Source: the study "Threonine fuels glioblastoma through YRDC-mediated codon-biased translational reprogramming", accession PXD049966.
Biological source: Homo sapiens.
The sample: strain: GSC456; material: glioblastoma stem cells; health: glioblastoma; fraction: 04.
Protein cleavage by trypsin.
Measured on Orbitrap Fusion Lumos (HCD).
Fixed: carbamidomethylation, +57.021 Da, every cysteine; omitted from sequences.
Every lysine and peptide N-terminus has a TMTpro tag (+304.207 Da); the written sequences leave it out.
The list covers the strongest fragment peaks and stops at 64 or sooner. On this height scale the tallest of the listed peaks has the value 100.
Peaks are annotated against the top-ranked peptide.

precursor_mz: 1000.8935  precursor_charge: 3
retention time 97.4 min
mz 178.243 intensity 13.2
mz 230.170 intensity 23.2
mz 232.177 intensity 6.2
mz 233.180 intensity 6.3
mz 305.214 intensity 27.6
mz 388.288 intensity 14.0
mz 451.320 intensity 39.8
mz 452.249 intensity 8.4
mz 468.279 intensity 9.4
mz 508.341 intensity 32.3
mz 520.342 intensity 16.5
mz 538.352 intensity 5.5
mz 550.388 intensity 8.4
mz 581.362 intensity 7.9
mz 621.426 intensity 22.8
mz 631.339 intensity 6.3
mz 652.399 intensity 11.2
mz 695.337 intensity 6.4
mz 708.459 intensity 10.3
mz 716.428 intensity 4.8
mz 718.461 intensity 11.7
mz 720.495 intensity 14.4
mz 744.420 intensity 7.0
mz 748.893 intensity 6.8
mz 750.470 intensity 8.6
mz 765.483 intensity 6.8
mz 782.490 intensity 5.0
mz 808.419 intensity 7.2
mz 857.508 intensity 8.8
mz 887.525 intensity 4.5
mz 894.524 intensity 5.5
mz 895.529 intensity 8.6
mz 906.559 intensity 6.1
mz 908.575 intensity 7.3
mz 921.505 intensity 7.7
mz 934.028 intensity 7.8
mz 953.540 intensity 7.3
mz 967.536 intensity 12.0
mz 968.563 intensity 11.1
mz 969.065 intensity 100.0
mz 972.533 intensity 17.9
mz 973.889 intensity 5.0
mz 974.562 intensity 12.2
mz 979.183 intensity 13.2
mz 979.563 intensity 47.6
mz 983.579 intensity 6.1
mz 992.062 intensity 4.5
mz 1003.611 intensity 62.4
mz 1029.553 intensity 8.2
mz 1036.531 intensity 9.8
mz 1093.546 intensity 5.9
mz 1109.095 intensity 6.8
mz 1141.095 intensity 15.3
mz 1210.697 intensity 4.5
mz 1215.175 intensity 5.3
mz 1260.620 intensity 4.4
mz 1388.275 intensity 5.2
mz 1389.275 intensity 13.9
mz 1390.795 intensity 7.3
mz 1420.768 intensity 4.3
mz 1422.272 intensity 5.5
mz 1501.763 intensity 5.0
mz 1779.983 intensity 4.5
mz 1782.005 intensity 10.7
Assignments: y1 (451.320) | y2 (508.341) | y3 (621.426) | y4 (720.495) | y6 (906.559) | y7 (1003.611) | y8^2 (718.461) | y9^2 (782.490) | y16^2 (1210.697) | b1 (452.249) | b3 (695.337) | b4 (808.419) | b5 (921.505) | b6 (1036.531) | b14^2 (1141.095) | y12-NH3^2 (974.562) | b3-CH4SO (631.339) | b4-CH4SO (744.420) | b5-CH4SO (857.508) | b6-CH4SO (972.533) | b8-CH4SO (1260.620) | b10-CH4SO (1501.763) | precursor-CH4SO^3 (979.563) | int. KPAD (716.428) | tag ion (305.214)
Proposed peptides:
  M[Oxidation]ENIIDQCLQKPADVIGK - confident
Theoretical neutral mass: 2999.6606 Da
Error: -0.6 ppm
Intensity explained: 48%
Protein match: Anaphase-promoting complex subunit 4 (ANAPC4, Q9UJX5)
Location: 529-546
Taxon: Homo sapiens
Neutral mass: 2999.659 Da